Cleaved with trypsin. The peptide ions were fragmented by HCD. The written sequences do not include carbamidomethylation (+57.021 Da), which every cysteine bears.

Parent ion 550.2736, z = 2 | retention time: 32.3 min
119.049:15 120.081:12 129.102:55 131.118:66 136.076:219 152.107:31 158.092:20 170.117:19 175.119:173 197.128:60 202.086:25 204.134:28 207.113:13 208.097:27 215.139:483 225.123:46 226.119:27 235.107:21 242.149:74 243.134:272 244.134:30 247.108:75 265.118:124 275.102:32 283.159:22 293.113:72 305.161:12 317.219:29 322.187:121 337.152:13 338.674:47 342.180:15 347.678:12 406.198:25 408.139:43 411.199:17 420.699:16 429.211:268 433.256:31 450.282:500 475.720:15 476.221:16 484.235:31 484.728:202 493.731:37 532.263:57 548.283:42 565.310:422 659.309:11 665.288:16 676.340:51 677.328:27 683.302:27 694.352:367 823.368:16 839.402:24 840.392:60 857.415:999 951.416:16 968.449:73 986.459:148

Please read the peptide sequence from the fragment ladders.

The neutral mass calculated from the precursor m/z 550.2736 and charge 2+ is 1098.533 Da.

With water plus a proton (19.018) as the starting point, the y ladder from the C-terminus reads:
y1 175.119: +156.101 = R
y2 322.187: +147.068 = F
y3 450.282: +128.095 = K
y4 565.310: +115.028 = D
y5 694.352: +129.042 = E
y6 857.415: +163.063 = Y
y7 986.459: +129.044 = maybe E
Remaining mass between the last y ion and MH+: 113.08 = L/I

b ions, from the N-terminus, starting at a proton (1.007):
b2 243.134: +242.127 = a gap that could be E + L/I, or K + N
b3 406.198: +163.064 = Y

The steps fix L{129.044}YEDKFR, where a mass stands for residues that they leave open. L stands for leucine or isoleucine, which have the same mass.

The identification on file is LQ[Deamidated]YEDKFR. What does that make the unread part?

Q[Deamidated] weighs 129.043, for the gap of 129.044.
Its calculated mass is 1098.535 Da, and the precursor gives 1098.533.

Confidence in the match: very strong, 99%
Annotation: 175.119 is y1, 322.187 is y2, 450.282 is y3, 565.310 is y4, 283.159 is y4 2+, 694.352 is y5, 347.678 is y5 2+, 857.415 is y6, 429.211 is y6 2+, 986.459 is y7, 493.731 is y7 2+, 243.134 is b2, 406.198 is b3, 158.092 is y1-NH3, 305.161 is y2-NH3, 433.256 is y3-NH3, 548.283 is y4-NH3, 676.340 is y5-H2O, 677.328 is y5-NH3, 338.674 is y5-H2O 2+, 839.402 is y6-H2O, 840.392 is y6-NH3, 420.699 is y6-NH3 2+, 968.449 is y7-H2O, 484.728 is y7-H2O 2+, 225.123 is b2-H2O, 215.139 is a2, 265.118 is int. Q[Deamidated]Y-CO, 293.113 is int. Q[Deamidated]Y, 408.139 is int. YED, 120.081 is imm F, 136.076 is imm Y